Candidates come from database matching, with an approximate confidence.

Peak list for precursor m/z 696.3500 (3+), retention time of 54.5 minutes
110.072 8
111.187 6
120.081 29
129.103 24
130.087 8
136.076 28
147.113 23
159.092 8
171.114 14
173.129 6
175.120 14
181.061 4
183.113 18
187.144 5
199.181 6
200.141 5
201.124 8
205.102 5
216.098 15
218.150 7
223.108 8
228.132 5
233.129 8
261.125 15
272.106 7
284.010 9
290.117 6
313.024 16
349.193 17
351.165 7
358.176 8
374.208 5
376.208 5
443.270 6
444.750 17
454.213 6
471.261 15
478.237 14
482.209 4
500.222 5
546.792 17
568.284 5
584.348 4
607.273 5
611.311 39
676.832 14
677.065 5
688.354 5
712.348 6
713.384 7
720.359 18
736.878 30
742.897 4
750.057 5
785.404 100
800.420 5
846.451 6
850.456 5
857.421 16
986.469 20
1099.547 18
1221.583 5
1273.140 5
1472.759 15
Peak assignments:
mz,ion
147.113,y_1 +K
218.150,y_2 +A
349.193,y_3 +M
478.237,y_4 +E
607.273,y_5 +E
720.359,y_6 +L
857.421,y_7 +H
986.469,y_8 +E
1099.547,y_9 +L
688.354,y_11++ +YI
1472.759,y_12 +P
736.878,y_12++
785.404,y_13++ +P
171.114,b_2 +LG
129.103,y_1-H2O
130.087,y_1-NH3
200.141,y_2-H2O
201.124,y_2-NH3
500.222,b_5-NH3
216.098,internal TN
233.129,internal PY-CO
261.125,internal PY
272.106,internal GMT-H2O
290.117,internal GMT
358.176,internal PPY
374.208,internal PYI
471.261,internal PPYI
584.348,internal PPYIL
713.384,internal PPYILE
110.072,H immonium
136.076,Y immonium
Rank 1: LGMTNPPYILEHLEEMAK selected as M+1 - strong
PTMs: none
Chemical formula: C93H148N22O28S2
Explained intensity: 61%
Cleavages seen: 13 of 17
Measured neutral mass: 2086.028 Da (M+1 peak)
Order not fixed by the main ion series: L1-G2, M3-N5, Y8-I9

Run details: Organism(s): Homo sapiens. Enzyme: trypsin. Dissociation method: HCD.